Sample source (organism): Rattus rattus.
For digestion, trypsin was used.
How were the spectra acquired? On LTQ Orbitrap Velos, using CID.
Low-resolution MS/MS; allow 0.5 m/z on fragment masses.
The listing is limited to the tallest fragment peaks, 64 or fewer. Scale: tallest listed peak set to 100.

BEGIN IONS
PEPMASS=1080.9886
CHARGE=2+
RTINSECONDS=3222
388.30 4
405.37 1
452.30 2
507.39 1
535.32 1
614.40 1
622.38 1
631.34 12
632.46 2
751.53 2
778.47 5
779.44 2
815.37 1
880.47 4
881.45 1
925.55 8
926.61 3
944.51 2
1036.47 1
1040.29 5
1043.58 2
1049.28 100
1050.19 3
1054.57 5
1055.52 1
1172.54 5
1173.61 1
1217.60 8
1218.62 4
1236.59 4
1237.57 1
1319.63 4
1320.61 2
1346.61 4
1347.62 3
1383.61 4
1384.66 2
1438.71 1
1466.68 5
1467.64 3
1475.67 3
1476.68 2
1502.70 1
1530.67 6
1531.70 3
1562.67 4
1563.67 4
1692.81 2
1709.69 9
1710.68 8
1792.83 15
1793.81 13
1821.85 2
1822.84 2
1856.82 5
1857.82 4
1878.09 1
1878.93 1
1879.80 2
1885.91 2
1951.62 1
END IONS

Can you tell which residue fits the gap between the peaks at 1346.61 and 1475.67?
Gap: 129.06 | Match: glutamate (E) | Residue mass: 129.04

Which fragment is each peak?
y5 = 631.34, y6 +F = 778.47, y7 +F = 925.55, y8 +E = 1054.57, y9 +Y = 1217.60, y10 +E = 1346.61, y11 +E = 1475.67, y12 +S = 1562.67, y13 +F = 1709.69, b1 +(itraq8)-M(ox) = 452.30, b4 +FSE = 815.37, b5 +E = 944.51, b7 +YE = 1236.59, b8 +F = 1383.61, b9 +F = 1530.67, b12 +PEE = 1885.91, y3-NH3 = 388.30, y8-H2O = 1036.47, y5 iso1 = 632.46, y6 iso1 = 779.44, y7 iso1 = 926.61, y8 iso1 = 1055.52, b7 iso1 = 1237.57, y10 iso1 = 1347.62, b8 iso1 = 1384.66, y11 iso1 = 1476.68, b9 iso1 = 1531.70, y12 iso1 = 1563.67, y13 iso1 = 1710.68

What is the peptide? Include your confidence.
(itraq8)-M(ox)FSEEYEFFPEETR, 99%

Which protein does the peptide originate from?
E3 ubiquitin-protein ligase TTC3 (Ttc3, D3ZSP7, Rattus norvegicus), residues 1149 to 1162 (not unique: other genes encoding it, 1).

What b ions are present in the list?
b1, b4, b5, b7, b8, b9 and b12.

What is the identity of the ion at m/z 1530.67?
At m/z 1530.67: b9, corresponding to the first 9 residues (MFSEEYEFF), charge 1+.

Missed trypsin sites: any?
No, none.